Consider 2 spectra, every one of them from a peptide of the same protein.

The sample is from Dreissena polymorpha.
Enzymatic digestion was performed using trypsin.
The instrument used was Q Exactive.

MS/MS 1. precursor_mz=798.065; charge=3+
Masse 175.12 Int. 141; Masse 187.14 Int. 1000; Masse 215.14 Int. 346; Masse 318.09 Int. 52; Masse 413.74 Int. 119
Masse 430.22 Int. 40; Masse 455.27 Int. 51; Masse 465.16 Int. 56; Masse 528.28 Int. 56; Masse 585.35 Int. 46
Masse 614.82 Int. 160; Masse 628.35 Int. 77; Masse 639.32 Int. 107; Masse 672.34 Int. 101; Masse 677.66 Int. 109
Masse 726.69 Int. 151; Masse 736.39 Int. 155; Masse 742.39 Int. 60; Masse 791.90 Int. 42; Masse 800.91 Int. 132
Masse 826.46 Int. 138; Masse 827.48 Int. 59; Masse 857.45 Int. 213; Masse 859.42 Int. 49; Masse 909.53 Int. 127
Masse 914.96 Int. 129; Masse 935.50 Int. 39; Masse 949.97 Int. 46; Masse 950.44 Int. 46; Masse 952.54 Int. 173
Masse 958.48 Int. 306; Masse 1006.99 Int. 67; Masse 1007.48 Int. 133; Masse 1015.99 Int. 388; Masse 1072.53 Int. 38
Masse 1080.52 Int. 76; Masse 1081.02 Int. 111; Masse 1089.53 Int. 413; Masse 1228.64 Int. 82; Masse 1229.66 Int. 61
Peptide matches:
1. TLFN[Deamidated]SDIEKDISSDTSGHLRR, probability 0.99
Annotation:
175.12,y1
187.14,a2
215.14,b2
318.09,int(N[Deamidated]SD)
413.74,y7++
465.16,int(FN[Deamidated]SD)
614.82,y11++
639.32,b11++
672.34,y12++
677.66,y18+++
726.69,y19+++
736.39,y13++
791.90,y14-H2O++
800.91,y14++
826.46,y7
857.45,y15++
914.96,y16++
949.97,y17-NH3++
958.48,y17++
1006.99,y18-H2O++
1007.48,y18-NH3++
1015.99,y18++
1080.52,y19-H2O++
1081.02,y19-NH3++
1089.53,y19++
1228.64,y11

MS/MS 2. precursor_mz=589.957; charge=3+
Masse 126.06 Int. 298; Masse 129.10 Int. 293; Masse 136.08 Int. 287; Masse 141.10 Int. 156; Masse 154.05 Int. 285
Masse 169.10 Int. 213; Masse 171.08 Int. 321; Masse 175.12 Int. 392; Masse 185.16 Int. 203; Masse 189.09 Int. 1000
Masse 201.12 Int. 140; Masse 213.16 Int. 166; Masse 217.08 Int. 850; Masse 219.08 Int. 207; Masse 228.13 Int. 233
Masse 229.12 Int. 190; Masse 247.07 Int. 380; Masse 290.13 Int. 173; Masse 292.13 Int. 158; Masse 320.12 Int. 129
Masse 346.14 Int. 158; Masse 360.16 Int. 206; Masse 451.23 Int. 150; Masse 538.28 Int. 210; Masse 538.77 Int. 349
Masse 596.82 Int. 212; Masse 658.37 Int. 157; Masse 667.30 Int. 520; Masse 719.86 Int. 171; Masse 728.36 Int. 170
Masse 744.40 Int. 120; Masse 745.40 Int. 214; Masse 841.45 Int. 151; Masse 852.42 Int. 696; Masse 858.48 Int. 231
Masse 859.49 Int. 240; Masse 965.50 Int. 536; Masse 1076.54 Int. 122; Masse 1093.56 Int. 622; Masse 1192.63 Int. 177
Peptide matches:
1. SEIDMVQIK[Carbamidomethyl]SEFER, probability 0.90
Annotation:
175.12,y1
189.09,a2
201.12,int(ID-CO)
217.08,b2
219.08,int(DM-CO)
228.13,int(VQ)
229.12,int(ID)
247.07,int(DM)
346.14,int(DMV)
360.16,int(IDM)
451.23,y3
538.28,y8-H2O++
538.77,y8-NH3++
596.82,y9++
667.30,y5
719.86,y11++
852.42,y6
965.50,y7
1076.54,y8-NH3
1093.56,y8
1192.63,y9

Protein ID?
Annexin (DPMN_098065, A0A9D4R6A9).

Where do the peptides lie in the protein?
TLFNSDIEKDISSDTSGHLRR (140-160), SEIDMVQIKSEFER (286-299).

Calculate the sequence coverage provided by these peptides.
The coverage comes to 35 of 328 residues, or 11%.